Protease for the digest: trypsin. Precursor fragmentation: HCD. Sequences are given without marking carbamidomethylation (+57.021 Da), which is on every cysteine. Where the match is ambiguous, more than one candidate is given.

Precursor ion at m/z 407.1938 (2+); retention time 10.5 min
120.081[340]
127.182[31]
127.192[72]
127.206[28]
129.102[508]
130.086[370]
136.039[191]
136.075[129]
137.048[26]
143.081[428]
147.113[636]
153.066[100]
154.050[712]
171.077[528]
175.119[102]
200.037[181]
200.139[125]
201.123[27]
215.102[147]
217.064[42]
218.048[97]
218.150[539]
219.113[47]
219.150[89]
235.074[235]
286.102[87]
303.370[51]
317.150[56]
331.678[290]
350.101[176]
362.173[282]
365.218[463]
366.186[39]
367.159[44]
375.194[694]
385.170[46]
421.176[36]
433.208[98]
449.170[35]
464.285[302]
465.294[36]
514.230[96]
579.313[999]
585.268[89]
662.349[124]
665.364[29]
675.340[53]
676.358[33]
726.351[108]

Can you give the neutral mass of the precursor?
812.373 Da, where the mass equals 2 times (m/z − 1.00728).

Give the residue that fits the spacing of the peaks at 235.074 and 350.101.
It works out to 115.027, which fits aspartate (D) (residue mass 115.027).

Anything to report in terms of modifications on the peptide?
Yes, as follows: oxidation on M2.

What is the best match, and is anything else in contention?
SM[Oxidation]DVFAK
Probability correct: 0.99

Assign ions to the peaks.
120.081 (immonium F); 129.102 (y1-H2O); 130.086 (y1-NH3); 147.113 (y1); 171.077 (b2-CH4SO); 200.139 (y2-H2O); 201.123 (y2-NH3); 215.102 (internal DV); 217.064 (b2-H2O); 218.150 (y2); 219.113 (internal FA); 219.150 (y2 iso1); 235.074 (b2); 286.102 (b3-CH4SO); 350.101 (b3); 362.173 (internal DVF); 365.218 (y3); 375.194 (prec-CH4SO^2); 385.170 (b4-CH4SO); 421.176 (a4); 433.208 (internal DVFA); 449.170 (b4); 464.285 (y4); 579.313 (y5); 662.349 (y6-CH4SO); 726.351 (y6)